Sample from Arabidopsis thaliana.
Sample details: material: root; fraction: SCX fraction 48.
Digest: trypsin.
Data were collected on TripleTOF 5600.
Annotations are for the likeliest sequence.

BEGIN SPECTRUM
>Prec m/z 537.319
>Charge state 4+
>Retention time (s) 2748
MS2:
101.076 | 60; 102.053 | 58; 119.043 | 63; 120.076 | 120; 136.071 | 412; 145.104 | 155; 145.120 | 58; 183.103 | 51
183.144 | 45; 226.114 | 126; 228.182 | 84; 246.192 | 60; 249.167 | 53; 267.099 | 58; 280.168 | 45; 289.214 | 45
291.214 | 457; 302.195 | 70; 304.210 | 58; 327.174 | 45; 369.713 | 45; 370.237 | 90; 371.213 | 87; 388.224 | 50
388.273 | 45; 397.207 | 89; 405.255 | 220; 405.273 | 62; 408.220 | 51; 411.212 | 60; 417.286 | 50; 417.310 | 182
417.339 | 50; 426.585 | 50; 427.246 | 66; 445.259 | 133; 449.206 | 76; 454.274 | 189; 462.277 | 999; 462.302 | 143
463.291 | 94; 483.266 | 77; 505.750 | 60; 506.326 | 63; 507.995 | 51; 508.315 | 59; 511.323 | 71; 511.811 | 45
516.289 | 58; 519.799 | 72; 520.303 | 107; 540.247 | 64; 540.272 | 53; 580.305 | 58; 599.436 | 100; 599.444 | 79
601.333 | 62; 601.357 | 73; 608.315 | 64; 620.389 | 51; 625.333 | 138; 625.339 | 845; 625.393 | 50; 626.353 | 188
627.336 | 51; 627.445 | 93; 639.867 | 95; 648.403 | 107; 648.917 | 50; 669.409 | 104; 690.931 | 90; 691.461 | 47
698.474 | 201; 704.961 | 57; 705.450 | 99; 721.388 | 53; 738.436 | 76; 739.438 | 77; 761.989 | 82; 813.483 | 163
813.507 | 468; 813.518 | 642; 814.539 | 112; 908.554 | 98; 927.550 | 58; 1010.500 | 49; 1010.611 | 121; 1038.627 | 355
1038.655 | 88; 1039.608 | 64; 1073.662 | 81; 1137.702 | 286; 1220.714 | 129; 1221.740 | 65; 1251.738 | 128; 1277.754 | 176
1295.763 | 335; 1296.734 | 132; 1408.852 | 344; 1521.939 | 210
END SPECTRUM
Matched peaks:
| m/z | ion |
|---|---|
| 291.214 | y1 |
| 405.255 | y2 |
| 462.277 | y3 |
| 625.339 | y4 |
| 738.436 | y5 |
| 369.713 | y5++ |
| 417.310 | b1 |
| 627.445 | b3 |
| 698.474 | b4 |
| 813.507 | b5 |
| 1038.627 | b7 |
| 1137.702 | b8 |
| 1295.763 | b10 |
| 1408.852 | b11 |
| 1521.939 | b12 |
| 388.224 | y2-NH3 |
| 445.259 | y3-NH3 |
| 608.315 | y4-NH3 |
| 721.388 | y5-NH3 |
| 249.167 | b2-NH3++ |
| 1220.714 | b9-H2O |
| 1277.754 | b10-H2O |
| 639.867 | b10-NH3++ |
| 599.444 | a3 |
| 397.207 | internal-PIAD |
Candidate: [iTRAQ4plex]-K[iTRAQ4plex]PIADPQVTGLIYGNK[iTRAQ4plex] (high)
PTMs: an iTRAQ 4-plex tag on the N-terminus, an iTRAQ 4-plex tag on K1 and an iTRAQ 4-plex tag on K16; Elemental formula: C90[13C]9H164N23[15N]3O26; Monoisotopic mass: 2145.2523 Da; Bond coverage: 12 of 15; Observed mass: 2145.247 Da